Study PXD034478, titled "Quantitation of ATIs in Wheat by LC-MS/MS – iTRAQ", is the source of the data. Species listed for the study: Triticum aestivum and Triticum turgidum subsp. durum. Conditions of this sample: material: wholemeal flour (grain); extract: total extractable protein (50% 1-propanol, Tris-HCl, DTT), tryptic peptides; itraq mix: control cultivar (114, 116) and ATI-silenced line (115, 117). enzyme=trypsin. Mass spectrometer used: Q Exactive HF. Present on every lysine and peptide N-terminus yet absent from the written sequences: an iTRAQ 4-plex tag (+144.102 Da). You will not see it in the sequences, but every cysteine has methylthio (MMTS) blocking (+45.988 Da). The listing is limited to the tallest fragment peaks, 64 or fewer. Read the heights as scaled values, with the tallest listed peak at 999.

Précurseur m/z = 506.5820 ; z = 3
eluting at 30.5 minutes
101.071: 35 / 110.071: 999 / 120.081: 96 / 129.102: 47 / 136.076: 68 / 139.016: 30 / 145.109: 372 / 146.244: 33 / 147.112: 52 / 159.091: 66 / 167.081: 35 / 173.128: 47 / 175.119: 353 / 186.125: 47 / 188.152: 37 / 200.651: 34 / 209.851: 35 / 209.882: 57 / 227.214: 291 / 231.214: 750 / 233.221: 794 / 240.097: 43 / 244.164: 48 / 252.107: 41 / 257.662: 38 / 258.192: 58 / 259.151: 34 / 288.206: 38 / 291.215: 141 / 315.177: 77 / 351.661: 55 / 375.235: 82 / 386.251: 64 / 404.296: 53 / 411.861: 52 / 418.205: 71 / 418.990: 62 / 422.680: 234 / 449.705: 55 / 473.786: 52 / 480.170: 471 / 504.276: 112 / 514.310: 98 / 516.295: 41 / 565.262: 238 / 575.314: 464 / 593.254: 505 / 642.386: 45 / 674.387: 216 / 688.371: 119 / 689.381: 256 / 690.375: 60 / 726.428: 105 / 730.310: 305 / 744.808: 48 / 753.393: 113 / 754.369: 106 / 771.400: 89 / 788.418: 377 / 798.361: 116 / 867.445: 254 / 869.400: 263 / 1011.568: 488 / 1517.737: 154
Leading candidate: CQ(+0.98)GIHNVAESIR - 98%
Calculated mass: 1516.7248 Da | Matched intensity: 47% | Bond coverage: 9 of 11 | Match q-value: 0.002 | Protein: Bifunctional inhibitor/plant lipid transfer protein/seed storage helical domain-containing protein (LOC123150303, A0A3B6RB62) | Species: Triticum aestivum | Order taken from the database: C1-G3
Matched peaks:
y1	175.12
y2	288.21
y3	375.24
y4	504.28
y5	575.31
y6	674.39
y7	788.42
b3	480.17
b4	593.25
b5	730.31
b6++	422.68
y7-NH3	771.40
a4	565.26
parent	1517.74
imm(H)	110.07
intact tag	145.11